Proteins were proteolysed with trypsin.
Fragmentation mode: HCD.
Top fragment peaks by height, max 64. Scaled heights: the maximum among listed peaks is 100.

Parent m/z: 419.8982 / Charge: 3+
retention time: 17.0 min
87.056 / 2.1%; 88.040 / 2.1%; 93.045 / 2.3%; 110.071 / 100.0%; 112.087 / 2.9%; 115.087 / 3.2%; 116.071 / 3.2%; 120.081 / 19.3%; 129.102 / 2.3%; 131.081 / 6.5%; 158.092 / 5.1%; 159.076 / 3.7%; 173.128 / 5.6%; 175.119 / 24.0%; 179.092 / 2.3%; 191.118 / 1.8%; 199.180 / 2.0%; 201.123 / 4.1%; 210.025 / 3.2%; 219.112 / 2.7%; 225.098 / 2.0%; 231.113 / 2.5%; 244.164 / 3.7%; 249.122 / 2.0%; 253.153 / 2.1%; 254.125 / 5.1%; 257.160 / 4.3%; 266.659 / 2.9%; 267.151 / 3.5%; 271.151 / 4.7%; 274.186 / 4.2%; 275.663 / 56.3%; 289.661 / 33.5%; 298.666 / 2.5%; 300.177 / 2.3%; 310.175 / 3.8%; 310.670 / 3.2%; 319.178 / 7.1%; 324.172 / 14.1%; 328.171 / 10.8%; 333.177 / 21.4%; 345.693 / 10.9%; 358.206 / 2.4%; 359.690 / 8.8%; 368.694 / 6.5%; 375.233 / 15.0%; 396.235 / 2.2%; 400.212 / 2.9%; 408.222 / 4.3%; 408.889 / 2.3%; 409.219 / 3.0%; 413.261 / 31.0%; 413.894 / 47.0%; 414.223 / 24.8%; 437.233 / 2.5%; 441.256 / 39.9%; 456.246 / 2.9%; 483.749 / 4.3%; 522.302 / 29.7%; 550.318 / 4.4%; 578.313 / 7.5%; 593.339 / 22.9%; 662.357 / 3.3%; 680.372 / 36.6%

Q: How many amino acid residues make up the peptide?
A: Residue count: 11.

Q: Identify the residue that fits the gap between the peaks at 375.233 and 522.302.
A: The distance between the peaks is 147.069, which fits the residue mass of phenylalanine (F), 147.068.

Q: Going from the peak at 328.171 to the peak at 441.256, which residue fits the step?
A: The spacing comes out at 113.085. That corresponds to leucine or isoleucine (L/I), residue mass 113.084.

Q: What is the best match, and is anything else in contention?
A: NRGLHSAFTVR
Probability: 0.99
Competing matches: n/a

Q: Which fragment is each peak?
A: y1 175.119; y2 274.186; y3 375.233; y4 522.302; y5 593.339; y6 680.372; y7++ 409.219; b2 271.151; b3 328.171; b4 441.256; b5 578.313; b5++ 289.661; b6++ 333.177; b7++ 368.694; y1-NH3 158.092; y2-NH3 257.160; y3-NH3 358.206; y6-H2O 662.357; y7-H2O++ 400.212; b2-NH3 254.125; b6-H2O++ 324.172; b7-H2O++ 359.690; b9-H2O++ 483.749; a1 87.056; a3 300.177; a4 413.261; a5 550.318; parent-H2O+++ 413.894; parent-NH3+++ 414.223; SA-CO internal 131.081; SA internal 159.076; TV-CO internal 173.128; AF-CO internal 191.118; TV internal 201.123; AF internal 219.112; HS internal 225.098; FT-H2O internal 231.113; FT internal 249.122; H immonium 110.071; R-NH3 immonium 112.087; F immonium 120.081